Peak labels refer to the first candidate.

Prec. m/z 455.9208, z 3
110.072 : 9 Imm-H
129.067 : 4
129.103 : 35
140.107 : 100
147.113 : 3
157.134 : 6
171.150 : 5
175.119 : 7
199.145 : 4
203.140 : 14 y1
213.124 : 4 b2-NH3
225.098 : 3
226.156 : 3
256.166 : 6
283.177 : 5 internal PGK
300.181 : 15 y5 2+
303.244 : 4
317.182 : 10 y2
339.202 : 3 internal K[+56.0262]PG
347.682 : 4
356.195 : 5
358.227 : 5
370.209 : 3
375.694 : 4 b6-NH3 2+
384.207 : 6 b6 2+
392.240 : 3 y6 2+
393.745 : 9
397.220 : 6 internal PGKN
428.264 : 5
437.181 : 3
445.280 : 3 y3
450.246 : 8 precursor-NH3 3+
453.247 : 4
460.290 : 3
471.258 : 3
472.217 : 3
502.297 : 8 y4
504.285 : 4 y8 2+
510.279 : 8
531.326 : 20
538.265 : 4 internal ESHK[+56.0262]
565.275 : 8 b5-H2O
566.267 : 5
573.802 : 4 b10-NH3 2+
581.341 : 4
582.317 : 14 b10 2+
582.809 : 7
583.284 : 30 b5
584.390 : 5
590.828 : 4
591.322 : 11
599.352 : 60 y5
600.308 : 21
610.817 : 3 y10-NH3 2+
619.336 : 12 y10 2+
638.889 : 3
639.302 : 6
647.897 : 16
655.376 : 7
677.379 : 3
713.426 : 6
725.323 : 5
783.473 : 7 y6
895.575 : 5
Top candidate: KTESHK[+56.0262]PGKNK[+56.0262] (0.85); else another sequence or form (0.15)
PTMs: propionylation on K6 and propionylation on K11 | Elemental formula: C59H100N18O19 | Calculated monoisotopic mass: 1364.7412 Da | Error: -0.5 ppm | Matched intensity: 40% | Bond coverage: 8 of 10 | Protein's organism: Homo sapiens | Precursor neutral mass: 1364.741 Da | Order not shown by the fragments: T2-E3, S4-H5

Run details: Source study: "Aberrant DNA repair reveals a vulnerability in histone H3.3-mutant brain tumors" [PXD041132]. The material is from Homo sapiens. Sample conditions: strain: U2OS; material: cells (histone gel bands from total extract). The protease here was trypsin. Fragmentation: HCD; instrument: Q Exactive HF.